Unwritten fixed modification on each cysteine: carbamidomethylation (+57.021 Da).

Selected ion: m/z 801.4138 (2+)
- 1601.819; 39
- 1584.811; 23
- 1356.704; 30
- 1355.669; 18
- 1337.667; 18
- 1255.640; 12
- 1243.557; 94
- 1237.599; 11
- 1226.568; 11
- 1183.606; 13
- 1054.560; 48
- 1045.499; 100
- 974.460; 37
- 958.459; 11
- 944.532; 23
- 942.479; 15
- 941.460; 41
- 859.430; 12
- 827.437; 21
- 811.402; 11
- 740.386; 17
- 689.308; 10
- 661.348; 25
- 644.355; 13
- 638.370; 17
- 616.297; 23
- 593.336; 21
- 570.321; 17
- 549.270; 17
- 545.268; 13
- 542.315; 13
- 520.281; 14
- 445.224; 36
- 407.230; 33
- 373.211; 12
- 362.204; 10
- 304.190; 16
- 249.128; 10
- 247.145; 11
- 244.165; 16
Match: VFTAELNSFSVYPK (99%)
PTMs: none; Calculated monoisotopic mass: 1600.8137 Da; Error: -0.4 ppm; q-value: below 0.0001; Protein: Flavodoxin/nitric oxide synthase (Fjoh_4069, A5FCJ8); Location: 365-378; Species: Flavobacterium johnsoniae
Assigned peaks:
- 1601.819; 39 <prec>
- 1584.811; 23 <unknown>
- 1356.704; 30 <unknown>
- 1355.669; 18 <y12>
- 1337.667; 18 <y12-H2O>
- 1255.640; 12 <unknown>
- 1243.557; 94 <unknown>
- 1237.599; 11 <y11-NH3>
- 1226.568; 11 <unknown>
- 1183.606; 13 <y10>
- 1054.560; 48 <y9>
- 1045.499; 100 <unknown>
- 974.460; 37 <unknown>
- 958.459; 11 <unknown>
- 944.532; 23 <unknown>
- 942.479; 15 <unknown>
- 941.460; 41 <y8>
- 859.430; 12 <unknown>
- 827.437; 21 <y7>
- 811.402; 11 <unknown>
- 740.386; 17 <y6>
- 689.308; 10 <unknown>
- 661.348; 25 <b6>
- 644.355; 13 <unknown>
- 638.370; 17 <unknown>
- 616.297; 23 <unknown>
- 593.336; 21 <y5>
- 570.321; 17 <unknown>
- 549.270; 17 <unknown>
- 545.268; 13 <unknown>
- 542.315; 13 <unknown>
- 520.281; 14 <unknown>
- 445.224; 36 <unknown>
- 407.230; 33 <y3>
- 373.211; 12 <unknown>
- 362.204; 10 <unknown>
- 304.190; 16 <unknown>
- 249.128; 10 <unknown>
- 247.145; 11 <b2>
- 244.165; 16 <y2>

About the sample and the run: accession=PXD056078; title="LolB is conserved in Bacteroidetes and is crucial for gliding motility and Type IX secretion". Biological source: Flavobacterium johnsoniae. For digestion, trypsin was used. The instrument was timsTOF Pro.